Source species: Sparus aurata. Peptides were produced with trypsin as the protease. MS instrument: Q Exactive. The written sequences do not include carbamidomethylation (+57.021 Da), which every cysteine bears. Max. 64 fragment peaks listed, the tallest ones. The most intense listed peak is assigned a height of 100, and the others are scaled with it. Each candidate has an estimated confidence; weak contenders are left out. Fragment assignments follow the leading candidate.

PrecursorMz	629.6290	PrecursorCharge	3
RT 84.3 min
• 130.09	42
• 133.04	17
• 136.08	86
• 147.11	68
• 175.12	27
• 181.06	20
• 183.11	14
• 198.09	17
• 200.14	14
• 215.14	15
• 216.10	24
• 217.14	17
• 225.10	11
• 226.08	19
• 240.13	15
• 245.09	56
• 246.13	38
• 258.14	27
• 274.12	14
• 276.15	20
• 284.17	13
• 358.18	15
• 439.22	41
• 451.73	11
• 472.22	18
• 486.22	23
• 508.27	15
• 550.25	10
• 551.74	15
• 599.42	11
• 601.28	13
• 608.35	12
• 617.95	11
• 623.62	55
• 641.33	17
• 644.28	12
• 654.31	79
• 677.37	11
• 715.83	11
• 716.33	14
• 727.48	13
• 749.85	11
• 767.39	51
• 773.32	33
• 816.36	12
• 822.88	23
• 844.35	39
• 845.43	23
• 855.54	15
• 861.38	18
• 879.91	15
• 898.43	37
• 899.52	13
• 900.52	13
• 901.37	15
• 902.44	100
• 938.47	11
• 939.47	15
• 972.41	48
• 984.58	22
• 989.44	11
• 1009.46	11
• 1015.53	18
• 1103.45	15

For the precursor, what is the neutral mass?
First m/z − 1.00728, then × 3: 1885.865 Da.

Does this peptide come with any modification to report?
No modification to report.

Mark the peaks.
147.11: y1 +K
276.15: y2 +E
439.22: y3 +Y
654.31: y5 +SQ
767.39: y6 +L
898.43: y7 +M
822.88: y13²⁺
879.91: y14²⁺ +N
861.38: b7
989.44: b8 +Q
130.09: y1-NH3
258.14: y2-H2O
550.25: y4-NH3
1009.46: y8-NH3
225.10: b2-H2O
226.08: b2-NH3
644.28: b5-NH3
773.32: b6-NH3
844.35: b7-NH3
972.41: b8-NH3
486.22: b8-H2O²⁺
1103.45: b9-NH3
551.74: b9-H2O²⁺
715.83: b12-H2O²⁺
623.62: p-H2O³⁺
198.09: internal SQ-H2O
216.10: internal SQ
136.08: imm(Y)
716.33: b12-H2O²⁺+i

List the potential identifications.
1. QNFDREAQMLSQYEK (near certain, 99%)

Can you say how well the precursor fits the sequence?
The calculated m/z is 629.6282, so the error is +1.2 ppm.

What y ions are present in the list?
y1, y2, y3, y5, y6, y7, y13 and y14.

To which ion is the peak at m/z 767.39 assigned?
For m/z 767.39, the assignment is y6: the last 6 residues (LSQYEK), charge 1+.